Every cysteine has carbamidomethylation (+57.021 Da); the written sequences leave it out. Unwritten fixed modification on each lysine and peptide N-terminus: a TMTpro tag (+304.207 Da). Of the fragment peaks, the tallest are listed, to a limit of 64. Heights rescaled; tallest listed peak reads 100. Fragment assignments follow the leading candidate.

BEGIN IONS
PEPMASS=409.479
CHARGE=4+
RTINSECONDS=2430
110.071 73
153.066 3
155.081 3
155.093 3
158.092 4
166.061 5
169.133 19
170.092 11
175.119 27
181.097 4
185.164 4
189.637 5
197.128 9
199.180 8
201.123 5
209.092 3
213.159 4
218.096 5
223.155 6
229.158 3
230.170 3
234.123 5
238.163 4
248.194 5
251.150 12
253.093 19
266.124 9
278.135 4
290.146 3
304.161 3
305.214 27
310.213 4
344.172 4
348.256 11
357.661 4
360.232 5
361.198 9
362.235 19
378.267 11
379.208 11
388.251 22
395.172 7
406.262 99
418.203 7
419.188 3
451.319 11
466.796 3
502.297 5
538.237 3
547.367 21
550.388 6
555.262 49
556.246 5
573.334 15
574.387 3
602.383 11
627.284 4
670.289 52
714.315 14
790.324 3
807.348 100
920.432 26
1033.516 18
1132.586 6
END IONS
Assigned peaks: 175.119 (y1), 304.161 (y2), 418.203 (y3), 555.262 (y4), 278.135 (y4++), 670.289 (y5), 807.348 (y6), 920.432 (y7), 1033.516 (y8), 1132.586 (y9), 406.262 (b1), 602.383 (b3), 158.092 (y1-NH3), 538.237 (y4-NH3), 790.324 (y6-NH3), 395.172 (y6-H2O++), 378.267 (a1), 574.387 (a3), 169.133 (internal-PV-CO), 185.164 (internal-VL-CO), 197.128 (internal-PV), 213.159 (internal-VL), 223.155 (internal-LH-CO), 251.150 (internal-LH), 253.093 (internal-HD), 310.213 (internal-PVL), 110.071 (H immonium), 305.214 (whole tag)
ID: TPVLLHDHNER
Chance of being right: 0.99
Modifications: only the fixed ones; Formula: C65[13C]7H116N20[15N]2O21; Calculated monoisotopic mass: 1633.8861 Da; Explained intensity: 70%; Bonds covered: 10 of 10; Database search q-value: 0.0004; Measured neutral mass: 1633.887 Da

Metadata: Organism: Rattus norvegicus. Conditions of this sample: material: hippocampus; time: aged (70 weeks old at start); extract: phosphopeptide enrichment; tmt mix: ethanol gavage and water gavage rats; fraction: 4. The peptides come from proteins digested with trypsin. Measurements were performed with Q Exactive HF as the instrument.